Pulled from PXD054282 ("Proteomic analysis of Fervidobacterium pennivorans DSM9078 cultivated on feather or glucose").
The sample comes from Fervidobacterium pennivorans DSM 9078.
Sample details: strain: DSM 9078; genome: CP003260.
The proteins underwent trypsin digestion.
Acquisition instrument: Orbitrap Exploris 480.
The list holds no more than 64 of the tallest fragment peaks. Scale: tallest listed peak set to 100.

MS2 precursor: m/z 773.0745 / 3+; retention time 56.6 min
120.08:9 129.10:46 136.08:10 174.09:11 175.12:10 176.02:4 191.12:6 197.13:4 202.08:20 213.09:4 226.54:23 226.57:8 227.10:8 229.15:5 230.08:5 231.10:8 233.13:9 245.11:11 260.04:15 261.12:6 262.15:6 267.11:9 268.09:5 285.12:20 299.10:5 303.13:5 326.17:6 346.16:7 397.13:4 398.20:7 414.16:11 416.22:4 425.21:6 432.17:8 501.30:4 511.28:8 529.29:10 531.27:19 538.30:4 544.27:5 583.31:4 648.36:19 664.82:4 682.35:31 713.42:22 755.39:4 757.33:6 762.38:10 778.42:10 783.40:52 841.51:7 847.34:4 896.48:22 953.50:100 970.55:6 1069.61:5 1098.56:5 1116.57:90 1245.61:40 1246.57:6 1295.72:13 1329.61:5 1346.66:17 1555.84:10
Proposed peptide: AFKNDSVPYPEVEKPIDQLK - 90%
Chemical formula: C106H165N25O33 | Intensity explained: 20% | Bond coverage: 6 of 19 | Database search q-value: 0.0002 | Species: Fervidobacterium pennivorans | Neutral mass: 2316.202 Da | Order not fixed by the main ion series: A1-V7, P8-Y9, P10-E11, P15-K20
Marked peaks:
120.08 9 imm F
129.10 46 y1-H2O
136.08 10 imm Y
174.09 11 ?
175.12 10 ?
176.02 4 ?
191.12 6 a2
197.13 4 ?
202.08 20 ?
213.09 4 ?
226.54 23 ?
226.57 8 ?
227.10 8 ?
229.15 5 ?
230.08 5 ?
231.10 8 ?
233.13 9 ?
245.11 11 ?
260.04 15 ?
261.12 6 ?
262.15 6 ?
267.11 9 ?
268.09 5 ?
285.12 20 ?
299.10 5 ?
303.13 5 ?
326.17 6 ?
346.16 7 ?
397.13 4 ?
398.20 7 ?
414.16 11 ?
416.22 4 ?
425.21 6 ?
432.17 8 ?
501.30 4 ?
511.28 8 ?
529.29 10 ?
531.27 19 ?
538.30 4 ?
544.27 5 ?
583.31 4 ?
648.36 19 y11²⁺
664.82 4 ?
682.35 31 ?
713.42 22 y6
755.39 4 ?
757.33 6 ?
762.38 10 b7
778.42 10 y13²⁺
783.40 52 ?
841.51 7 y7
847.34 4 ?
896.48 22 ?
953.50 100 ?
970.55 6 y8
1069.61 5 y9
1098.56 5 ?
1116.57 90 ?
1245.61 40 ?
1246.57 6 ?
1295.72 13 y11
1329.61 5 ?
1346.66 17 ?
1555.84 10 y13